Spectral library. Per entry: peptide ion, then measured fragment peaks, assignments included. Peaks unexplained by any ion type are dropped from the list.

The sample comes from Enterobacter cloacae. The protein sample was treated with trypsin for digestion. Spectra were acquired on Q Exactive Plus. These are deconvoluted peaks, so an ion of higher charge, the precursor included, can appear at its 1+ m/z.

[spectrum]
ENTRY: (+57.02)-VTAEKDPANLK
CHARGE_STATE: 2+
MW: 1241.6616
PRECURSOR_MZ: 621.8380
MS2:
86.097 [8%] "immonium L/I"
102.056 [2%] "immonium E"
129.103 [100%] "a1"
130.087 [6%] "y1-NH3"
147.113 [13%] "y1"
173.093 [2%] "int(TA)"
230.150 [11%] "a2"
240.135 [13%] "b2-H2O"
258.145 [9%] "b2"
260.197 [4%] "y2"
311.172 [11%] "b3-H2O"
374.243 [3%] "y3"
542.332 [54%] "y5"
543.793 [7%] "y10++"
657.355 [8%] "y6"
683.339 [3%] "b6-H2O"
701.349 [16%] "b6"
785.448 [4%] "y7"
914.489 [6%] "y8"
983.483 [2%] "b9"
985.531 [24%] "y9"
1086.569 [15%] "y10"
Probability: 0.90

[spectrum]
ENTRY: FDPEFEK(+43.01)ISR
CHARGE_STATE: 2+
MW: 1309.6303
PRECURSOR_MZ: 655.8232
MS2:
102.056 [4%] "immonium E"
120.081 [38%] "immonium F"
175.119 [16%] "y1"
235.108 [21%] "a2"
262.152 [11%] "y2"
263.103 [15%] "b2"
342.131 [4%] "int(DPE)"
374.172 [8%] "int(PEF)"
375.237 [11%] "y3"
546.337 [11%] "y4"
658.356 [4%] "y5-NH3"
675.381 [18%] "y5"
805.421 [19%] "y6-NH3"
822.442 [70%] "y6"
934.466 [11%] "y7-NH3"
951.492 [21%] "y7"
1031.518 [50%] "y8-NH3"
1048.544 [100%] "y8"
Probability: 0.90

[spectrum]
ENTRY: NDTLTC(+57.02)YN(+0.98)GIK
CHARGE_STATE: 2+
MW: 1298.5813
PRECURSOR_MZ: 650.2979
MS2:
129.103 [27%] "y1-H2O"
130.087 [11%] "y1-NH3"
136.076 [22%] "immonium Y"
147.113 [24%] "y1"
187.144 [17%] "int(TL-CO)"
189.087 [11%] "int(DT-CO)"
197.129 [6%] "int(TL-H2O)"
202.083 [15%] "a2"
212.068 [6%] "b2-H2O"
215.140 [9%] "int(TL)"
217.083 [6%] "int(DT)"
230.078 [50%] "b2"
313.115 [35%] "b3-H2O"
317.219 [30%] "y3"
331.125 [20%] "b3"
426.198 [6%] "b4-H2O"
432.248 [34%] "y4"
526.758 [7%] "y9-H2O++"
595.311 [26%] "y5"
755.338 [35%] "y6"
838.375 [7%] "y7-H2O"
856.388 [100%] "y7"
969.473 [42%] "y8"
1070.515 [26%] "y9"
Probability: 0.99

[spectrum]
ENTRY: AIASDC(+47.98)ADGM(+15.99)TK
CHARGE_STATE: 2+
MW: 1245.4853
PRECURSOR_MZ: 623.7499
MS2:
86.097 [34%] "immonium L/I"
129.102 [5%] "y1-H2O"
130.086 [2%] "y1-NH3"
131.082 [2%] "int(AS-CO)"
147.113 [4%] "y1"
157.134 [100%] "a2"
159.076 [3%] "int(AS)"
185.129 [59%] "b2"
230.151 [2%] "y2-H2O"
248.162 [8%] "y2"
256.094 [2%] "int(ASD-H2O)"
256.166 [10%] "b3"
274.103 [4%] "int(ASD)"
395.198 [9%] "y3"
425.099 [3%] "int(ASDC(+47.98))"
434.209 [3%] "y4-H2O"
452.218 [37%] "y4"
503.247 [15%] "y5-CH4SO"
549.235 [8%] "y5-H2O"
567.245 [59%] "y5"
574.283 [7%] "y6-CH4SO"
638.283 [20%] "y6"
789.272 [6%] "y7"
991.333 [3%] "y9"
1044.358 [3%] "y10-H2O"
1062.360 [5%] "y10"
Probability: 0.90